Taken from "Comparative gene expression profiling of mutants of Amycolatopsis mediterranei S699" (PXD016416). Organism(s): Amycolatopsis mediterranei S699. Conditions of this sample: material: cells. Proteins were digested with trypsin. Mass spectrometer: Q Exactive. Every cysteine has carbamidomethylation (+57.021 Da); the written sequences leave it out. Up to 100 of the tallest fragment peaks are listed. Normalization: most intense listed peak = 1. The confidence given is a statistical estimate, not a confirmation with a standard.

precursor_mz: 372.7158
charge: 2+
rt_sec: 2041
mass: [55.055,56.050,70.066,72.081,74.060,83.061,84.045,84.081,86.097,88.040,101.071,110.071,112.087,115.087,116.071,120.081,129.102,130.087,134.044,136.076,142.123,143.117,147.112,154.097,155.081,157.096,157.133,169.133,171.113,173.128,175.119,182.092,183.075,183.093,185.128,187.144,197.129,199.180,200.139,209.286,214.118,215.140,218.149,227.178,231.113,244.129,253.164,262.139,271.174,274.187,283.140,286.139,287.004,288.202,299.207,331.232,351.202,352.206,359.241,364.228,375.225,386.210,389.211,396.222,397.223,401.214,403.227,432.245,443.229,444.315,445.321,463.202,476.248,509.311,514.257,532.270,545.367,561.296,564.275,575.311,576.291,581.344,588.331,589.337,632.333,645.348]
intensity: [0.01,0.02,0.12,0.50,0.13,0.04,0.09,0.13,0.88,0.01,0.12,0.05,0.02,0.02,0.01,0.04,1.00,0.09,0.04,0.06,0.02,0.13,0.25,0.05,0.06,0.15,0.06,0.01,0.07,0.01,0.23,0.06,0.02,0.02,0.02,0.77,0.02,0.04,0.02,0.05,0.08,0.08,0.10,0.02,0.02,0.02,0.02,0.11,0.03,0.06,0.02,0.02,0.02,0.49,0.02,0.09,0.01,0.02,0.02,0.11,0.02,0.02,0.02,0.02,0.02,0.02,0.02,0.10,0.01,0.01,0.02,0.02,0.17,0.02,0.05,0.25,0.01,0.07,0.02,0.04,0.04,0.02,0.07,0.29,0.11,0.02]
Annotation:
y1 147.112
y2 262.139
y3 375.225
y4 432.245
y6 588.331
b2 157.096
b3 214.118
y1-17 130.087
y2-18 244.129
a2 129.102
internal-GLD 286.139
imm. V 72.081
imm. K-17 84.081
imm. L/I 86.097
imm. D 88.040
Top hit: GVGVGLDK
Assignment confidence: almost certain, 99%
Modifications: none
Molecular formula: C32H57N9O11
Calculated monoisotopic mass: 743.4178 Da
Precursor mass error: -0.9 ppm
Intensity explained: 41%
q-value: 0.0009
Species: Amycolatopsis mediterranei
Stretches of unproven order: G1-V2